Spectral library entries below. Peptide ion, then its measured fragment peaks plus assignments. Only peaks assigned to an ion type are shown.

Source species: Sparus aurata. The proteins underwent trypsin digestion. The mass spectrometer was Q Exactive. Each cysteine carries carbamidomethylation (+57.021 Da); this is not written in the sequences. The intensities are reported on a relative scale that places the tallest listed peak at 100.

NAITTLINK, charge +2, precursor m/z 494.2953
m/z 74.060, intensità 3 = immonium T
m/z 84.081, intensità 14 = immonium K-NH3
m/z 86.097, intensità 100 = immonium L/I
m/z 87.056, intensità 9 = a1
m/z 129.102, intensità 15 = y1-H2O
m/z 130.086, intensità 7 = y1-NH3
m/z 147.112, intensità 12 = y1
m/z 157.133, intensità 7 = internal AI-CO
m/z 158.092, intensità 34 = a2
m/z 185.128, intensità 3 = internal AI
m/z 186.087, intensità 27 = b2
m/z 187.143, intensità 7 = internal IT-CO
m/z 200.138, intensità 5 = internal IN-CO
m/z 215.138, intensità 5 = internal IT
m/z 228.133, intensità 3 = internal IN
m/z 244.128, intensità 2 = y2-NH3
m/z 244.165, intensità 3 = y4^2
m/z 261.155, intensità 15 = y2
m/z 282.144, intensità 3 = b3-NH3
m/z 298.175, intensità 8 = internal ITT-H2O
m/z 299.170, intensità 10 = b3
m/z 316.185, intensità 5 = internal ITT
m/z 374.238, intensità 6 = y3
m/z 429.269, intensità 3 = internal ITTL
m/z 487.322, intensità 3 = y4
m/z 588.368, intensità 4 = y5
m/z 689.416, intensità 14 = y6
m/z 802.499, intensità 6 = y7
Estimated confidence: 0.99